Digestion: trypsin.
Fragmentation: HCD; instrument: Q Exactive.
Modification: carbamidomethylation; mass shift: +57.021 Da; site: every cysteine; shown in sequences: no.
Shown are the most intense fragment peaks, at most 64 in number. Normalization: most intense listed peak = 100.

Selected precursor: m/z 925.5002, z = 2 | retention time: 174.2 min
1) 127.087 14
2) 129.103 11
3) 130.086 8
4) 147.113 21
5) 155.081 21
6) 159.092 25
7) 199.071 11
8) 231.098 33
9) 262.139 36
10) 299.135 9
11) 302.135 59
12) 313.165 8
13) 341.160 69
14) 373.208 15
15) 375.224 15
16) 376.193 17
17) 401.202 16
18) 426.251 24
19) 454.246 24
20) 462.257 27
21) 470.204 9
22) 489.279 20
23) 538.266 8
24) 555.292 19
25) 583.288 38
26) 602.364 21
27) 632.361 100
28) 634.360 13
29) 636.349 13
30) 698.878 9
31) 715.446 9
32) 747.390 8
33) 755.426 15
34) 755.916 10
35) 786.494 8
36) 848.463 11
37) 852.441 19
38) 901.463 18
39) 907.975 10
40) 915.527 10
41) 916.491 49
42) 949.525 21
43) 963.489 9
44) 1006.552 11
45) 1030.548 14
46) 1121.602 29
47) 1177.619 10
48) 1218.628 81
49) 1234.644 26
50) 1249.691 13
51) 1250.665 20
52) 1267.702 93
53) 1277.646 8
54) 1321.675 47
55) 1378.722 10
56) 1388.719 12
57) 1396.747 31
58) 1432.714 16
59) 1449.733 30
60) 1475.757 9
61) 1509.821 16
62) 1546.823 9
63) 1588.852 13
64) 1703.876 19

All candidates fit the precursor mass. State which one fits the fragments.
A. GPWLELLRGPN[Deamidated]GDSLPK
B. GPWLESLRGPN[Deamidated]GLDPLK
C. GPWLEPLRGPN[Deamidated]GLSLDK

Candidate C: GPWLEPLRGPN[Deamidated]GLSLDK.

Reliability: near certain, 99%
Annotated peaks: a2 127.087, y1-H2O 129.103, y1-NH3 130.086, y1 147.113, b2 155.081, immonium W 159.092, y2 262.139, a3 313.165, b3 341.160, y3 375.224, a4 426.251, b4 454.246, y4 462.257, a5 555.292, b5 583.288, y6 632.361, y12++ 634.360, internal PLRGPN[Deamidated] 636.349, y13++ 698.878, y7 747.390, y14++ 755.426, y15++ 848.463, b16++ 852.441, y9 901.463, precursor-H2O++ 916.491, b8 949.525, b9 1006.552, b11 1218.628, y12-H2O 1249.691, y12-NH3 1250.665, y12 1267.702, y13-H2O 1378.722, b13 1388.719, y13 1396.747, b14 1475.757, y14 1509.821, b15 1588.852, b16 1703.876